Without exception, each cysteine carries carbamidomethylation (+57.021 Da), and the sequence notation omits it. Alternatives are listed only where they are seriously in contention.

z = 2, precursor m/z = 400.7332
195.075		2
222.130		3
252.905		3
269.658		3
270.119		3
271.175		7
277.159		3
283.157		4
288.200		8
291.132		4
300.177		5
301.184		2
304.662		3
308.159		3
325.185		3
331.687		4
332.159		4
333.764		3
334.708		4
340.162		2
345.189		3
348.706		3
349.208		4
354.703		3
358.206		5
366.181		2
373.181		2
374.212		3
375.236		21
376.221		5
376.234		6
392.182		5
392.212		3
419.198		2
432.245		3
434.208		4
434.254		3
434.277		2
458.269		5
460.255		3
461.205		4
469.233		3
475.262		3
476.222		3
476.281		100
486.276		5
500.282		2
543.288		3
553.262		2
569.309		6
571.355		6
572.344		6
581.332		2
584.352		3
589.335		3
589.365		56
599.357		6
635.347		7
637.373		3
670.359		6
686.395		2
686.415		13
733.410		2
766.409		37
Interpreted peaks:
288.20 y2 +LR
375.24 y3 +S
476.28 y4 +T
589.37 y5 +L
686.42 y6 +P
325.19 b3 +NPL
271.18 y2-17
358.21 y3-17
458.27 y4-18
571.36 y5-18
572.34 y5-17
334.71 y6-18(2+)
195.08 b2-17
308.16 b3-17
Likeliest peptide: NPLTSLR (confidence 0.65); else NPLTSIR (confidence 0.35)
I/L variants: identical fragment masses.

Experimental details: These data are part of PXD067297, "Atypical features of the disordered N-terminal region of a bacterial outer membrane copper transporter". Origin (species): Caulobacter vibrioides NA1000. Enzyme: trypsin. Instrument used: timsTOF Pro.